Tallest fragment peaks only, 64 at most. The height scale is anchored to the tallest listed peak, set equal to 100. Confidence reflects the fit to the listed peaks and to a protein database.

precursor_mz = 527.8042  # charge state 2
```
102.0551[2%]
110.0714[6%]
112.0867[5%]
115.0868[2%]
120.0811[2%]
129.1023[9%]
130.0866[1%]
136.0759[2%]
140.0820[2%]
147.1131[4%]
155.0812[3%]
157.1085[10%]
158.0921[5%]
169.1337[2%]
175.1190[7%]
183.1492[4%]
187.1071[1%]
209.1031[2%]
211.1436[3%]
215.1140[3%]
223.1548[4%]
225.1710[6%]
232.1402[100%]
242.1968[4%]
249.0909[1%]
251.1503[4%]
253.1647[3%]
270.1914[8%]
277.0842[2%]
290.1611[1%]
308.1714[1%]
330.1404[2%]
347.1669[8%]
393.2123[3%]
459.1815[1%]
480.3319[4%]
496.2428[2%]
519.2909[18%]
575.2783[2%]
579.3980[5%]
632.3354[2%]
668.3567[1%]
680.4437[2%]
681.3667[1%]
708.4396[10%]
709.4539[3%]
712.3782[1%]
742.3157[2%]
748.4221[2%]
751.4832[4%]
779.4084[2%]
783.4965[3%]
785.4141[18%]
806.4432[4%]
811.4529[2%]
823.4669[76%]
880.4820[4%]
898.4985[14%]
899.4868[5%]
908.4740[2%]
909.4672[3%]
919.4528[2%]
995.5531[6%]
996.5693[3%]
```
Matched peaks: 175.1190 = y1 | 232.1402 = y2 | 347.1669 = y3 | 575.2783 = y5 | 785.4141 = y7 | 393.2123 = y7++ | 898.4985 = y8 | 270.1914 = b2 | 480.3319 = b4 | 579.3980 = b5 | 708.4396 = b6 | 823.4669 = b7 | 880.4820 = b8 | 157.1085 = y1-H2O | 158.0921 = y1-NH3 | 215.1140 = y2-NH3 | 330.1404 = y3-NH3 | 459.1815 = y4-NH3 | 253.1647 = b2-NH3 | 806.4432 = b7-NH3 | 242.1968 = a2 | 680.4437 = a6 | 519.2909 = prec-NH3++ | 183.1492 = int LP-CO | 211.1436 = int LP | 102.0551 = E immonium | 112.0867 = R-NH3 immonium
Rank 1: RLPIVEDGR 0.99
Mods: none; Theoretical neutral mass: 1053.5931 Da; Precursor mass error: +0.7 ppm; Share of listed intensity explained: 76%; Cleavages seen: 7 of 8; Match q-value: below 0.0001; Observed mass: 1053.594 Da

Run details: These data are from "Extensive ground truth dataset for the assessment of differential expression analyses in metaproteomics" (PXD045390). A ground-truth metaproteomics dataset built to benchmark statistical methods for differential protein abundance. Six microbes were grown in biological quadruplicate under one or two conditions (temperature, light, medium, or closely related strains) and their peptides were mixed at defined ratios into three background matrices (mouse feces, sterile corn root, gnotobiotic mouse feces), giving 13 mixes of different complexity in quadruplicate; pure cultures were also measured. FASP (pure cultures, matrix 1) or S-Trap (matrices 2, 3) lysis and tryptic digestion, C18 desalting; peptides mixed at defined ratios; 1 µg on 75 cm C18 nanoLC, 140 min gradient, Orbitrap Exploris 480 DDA top15. Protease used: trypsin. Fragmentation by HCD; spectra measured on Orbitrap Exploris 480.